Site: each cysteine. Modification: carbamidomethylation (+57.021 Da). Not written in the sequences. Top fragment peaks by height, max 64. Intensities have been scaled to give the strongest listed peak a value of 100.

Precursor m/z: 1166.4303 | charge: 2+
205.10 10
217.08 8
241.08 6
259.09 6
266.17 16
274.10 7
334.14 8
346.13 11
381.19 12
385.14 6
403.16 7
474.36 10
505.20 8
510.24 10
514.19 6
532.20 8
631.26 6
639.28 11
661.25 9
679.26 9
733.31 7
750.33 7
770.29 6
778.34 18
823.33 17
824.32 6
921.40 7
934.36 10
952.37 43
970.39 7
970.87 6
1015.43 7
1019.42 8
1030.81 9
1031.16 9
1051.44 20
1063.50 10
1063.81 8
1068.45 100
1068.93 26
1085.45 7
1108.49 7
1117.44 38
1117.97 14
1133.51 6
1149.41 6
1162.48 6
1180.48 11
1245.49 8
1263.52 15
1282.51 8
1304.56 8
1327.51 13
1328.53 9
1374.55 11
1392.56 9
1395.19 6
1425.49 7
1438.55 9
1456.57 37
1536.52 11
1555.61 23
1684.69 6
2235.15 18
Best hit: FGESEEVEM[Oxidation]EVES[Phospho]DEEDDK[Label:2H(4)]
Certainty: secure
Runners-up: none
Formula: C90H131[2H]4N20O48PS | Monoisotopic mass: 2330.8447 Da | Error: +0.6 ppm | Cleavages seen: 11 of 18 | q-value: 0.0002 | Protein match: Splicing factor 3A subunit 1 (SF3A1, Q15459) | Position in protein: 317-335 | Precursor neutral mass: 2330.846 Da | Stretches of unproven order: F1-G2, S4-E6, M9-E10, E12-D14, D18-K19
Labelled peaks:
- 952.37: y8-H3PO4
- 1117.44: precursor-H3PO4++
- 1456.57: y12-H3PO4
- 1051.44: y9-H3PO4
- 778.34: b7
- 823.33: y7-H3PO4
- 266.17: y2
- 1327.51: y11-H3PO4
- 381.19: y3
- 346.13: internal ESE
- 1180.48: y10-H3PO4
- 639.28: y5
- 1536.52: y12-H2O
- 205.10: b2
- 510.24: y4
- 679.26: b6
- 661.25: b6-H2O
- 217.08: internal ES
- 1282.51: b11
- 334.14: b3
- 505.20: internal EVEM[Oxidation]
- 1425.49: y11
- 274.10: internal GES
- 750.33: a7
- 241.08: internal EE-H2O
- 1149.41: y9
- 259.09: internal EE

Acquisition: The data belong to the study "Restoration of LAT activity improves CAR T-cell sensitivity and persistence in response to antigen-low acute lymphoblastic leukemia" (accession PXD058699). Organism(s): Homo sapiens. The peptides come from proteins digested with trypsin. For these measurements the instrument was Q Exactive HF-X. Fragments with a clear isotope pattern were recalculated as singly charged ions.